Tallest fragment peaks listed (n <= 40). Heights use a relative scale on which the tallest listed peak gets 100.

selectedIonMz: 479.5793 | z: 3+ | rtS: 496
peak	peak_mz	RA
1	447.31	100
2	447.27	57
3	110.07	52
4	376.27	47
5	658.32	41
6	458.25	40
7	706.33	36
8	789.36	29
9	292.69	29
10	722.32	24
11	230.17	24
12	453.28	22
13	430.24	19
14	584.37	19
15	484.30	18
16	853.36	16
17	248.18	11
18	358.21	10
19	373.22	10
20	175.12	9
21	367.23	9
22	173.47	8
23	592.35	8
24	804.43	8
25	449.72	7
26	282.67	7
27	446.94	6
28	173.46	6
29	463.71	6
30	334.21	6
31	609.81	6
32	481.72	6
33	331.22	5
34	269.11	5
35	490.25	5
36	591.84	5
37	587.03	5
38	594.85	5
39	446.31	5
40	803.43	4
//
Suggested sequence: (+229.16)-EMTDM(+15.99)HAK(+229.16)
P(correct): 0.60
Could also be: (+229.16)-EM(+15.99)TDMHAK(+229.16) 0.40
The site of the modification is ambiguous.
Source protein: GTPase-activating protein for-like protein (CTHT_0033600, G0S5U0) | Residues: 1052-1059
Ions assigned, assuming the first:
mz,ion
376.27,y1
447.31,y2
584.37,y3
292.69,y3++
490.25,b2
706.33,b4
853.36,b5
789.36,b5-CH4SO
331.22,a1
458.25,precursor-CH4SO+++
110.07,immonium H
230.17,whole tag

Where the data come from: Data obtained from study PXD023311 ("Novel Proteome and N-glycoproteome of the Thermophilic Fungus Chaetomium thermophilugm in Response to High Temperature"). Species: Thermochaetoides thermophila. The enzyme used for digestion was trypsin. Acquisition details: instrument Q Exactive Plus, fragmentation HCD.